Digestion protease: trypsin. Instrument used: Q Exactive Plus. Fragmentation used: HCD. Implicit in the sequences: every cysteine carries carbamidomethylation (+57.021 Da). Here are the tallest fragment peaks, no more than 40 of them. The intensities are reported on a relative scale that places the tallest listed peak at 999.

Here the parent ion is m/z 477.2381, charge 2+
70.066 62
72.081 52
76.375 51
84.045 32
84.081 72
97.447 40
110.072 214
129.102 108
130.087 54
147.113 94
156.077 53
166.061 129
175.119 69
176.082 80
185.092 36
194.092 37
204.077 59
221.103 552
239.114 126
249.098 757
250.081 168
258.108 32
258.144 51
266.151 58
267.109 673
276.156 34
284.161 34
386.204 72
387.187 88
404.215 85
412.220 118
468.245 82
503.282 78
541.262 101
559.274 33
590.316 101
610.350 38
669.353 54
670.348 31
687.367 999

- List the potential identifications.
  EHPSVQEK
Match confidence: almost certain
Alternatives: none

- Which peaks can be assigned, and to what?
  147.113 (y1), 276.156 (y2), 404.215 (y3), 503.282 (y4), 590.316 (y5), 687.367 (y6), 267.109 (b2), 129.102 (y1-H2O), 130.087 (y1-NH3), 258.144 (y2-H2O), 386.204 (y3-H2O), 387.187 (y3-NH3), 669.353 (y6-H2O), 670.348 (y6-NH3), 249.098 (b2-H2O), 239.114 (a2), 185.092 (int(PS)), 258.108 (int(QE)), 266.151 (int(PSV-H2O)), 284.161 (int(PSV)), 412.220 (int(PSVQ)), 541.262 (int(PSVQE)), 70.066 (imm. P), 72.081 (imm. V), 84.045 (imm. E-H2O), 84.081 (imm. K-NH3), 110.072 (imm. H)

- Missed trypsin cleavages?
  None were missed.

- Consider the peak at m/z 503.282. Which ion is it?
  The ion observed at m/z 503.282 is y4. It represents the last 4 residues (VQEK), charge 1+.

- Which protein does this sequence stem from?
  C-Jun-amino-terminal kinase-interacting protein 3 (Mapk8ip3, Q9ESN9), residues 561 to 568.

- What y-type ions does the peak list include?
  y1, y2, y3, y4, y5 and y6.